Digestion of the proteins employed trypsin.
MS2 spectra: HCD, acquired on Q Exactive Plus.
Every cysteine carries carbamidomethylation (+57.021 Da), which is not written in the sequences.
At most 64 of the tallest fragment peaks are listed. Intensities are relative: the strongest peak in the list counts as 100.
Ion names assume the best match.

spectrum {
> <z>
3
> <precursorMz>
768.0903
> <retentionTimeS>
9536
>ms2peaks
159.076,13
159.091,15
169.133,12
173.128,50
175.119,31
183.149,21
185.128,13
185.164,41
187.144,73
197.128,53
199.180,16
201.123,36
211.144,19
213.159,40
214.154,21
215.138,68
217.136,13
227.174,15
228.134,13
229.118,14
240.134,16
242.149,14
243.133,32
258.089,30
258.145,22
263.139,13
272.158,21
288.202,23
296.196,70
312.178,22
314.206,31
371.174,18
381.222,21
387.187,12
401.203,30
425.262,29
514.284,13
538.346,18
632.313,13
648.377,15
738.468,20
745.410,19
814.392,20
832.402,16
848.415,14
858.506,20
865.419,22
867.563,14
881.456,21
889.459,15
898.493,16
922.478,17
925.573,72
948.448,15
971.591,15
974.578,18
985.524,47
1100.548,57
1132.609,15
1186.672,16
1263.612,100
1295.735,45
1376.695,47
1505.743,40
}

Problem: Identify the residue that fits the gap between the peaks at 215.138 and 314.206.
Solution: Here the gap is 99.068, a match for valine (V) with its residue mass of 99.068.

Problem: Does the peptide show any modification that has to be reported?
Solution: The answer is no.

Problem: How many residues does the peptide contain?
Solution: 20 amino acid residues.

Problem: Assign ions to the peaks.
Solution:
175.119	y1 +R
312.178	y2 +H
425.262	y3 +L
538.346	y4 +L
738.468	y6 +SL
898.493	y7 +C
985.524	y8 +S
1100.548	y9 +D
1263.612	y10 +Y
632.313	y10^2
1376.695	y11 +I
1505.743	y12 +E
215.138	b2 +LT
314.206	b3 +V
197.128	b2-H2O
296.196	b3-H2O
187.144	a2
159.076	internal SA
173.128	internal TV-CO
185.128	internal AL
185.164	internal VL-CO
199.180	internal LL-CO
201.123	internal TV
213.159	internal VL
227.174	internal LL
240.134	internal VSA-H2O
243.133	internal LE
258.145	internal VSA
272.158	internal SAL
401.203	internal SALE

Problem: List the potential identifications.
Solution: LTVLVSALEIYDSCSLLLHR
Reliability: 99%

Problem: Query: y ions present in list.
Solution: y1, y2, y3, y4, y6, y7, y8, y9, y10, y11 and y12.

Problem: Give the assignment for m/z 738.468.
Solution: m/z 738.468 is labelled y6, which refers to the last 6 residues (SLLLHR), charge 1+.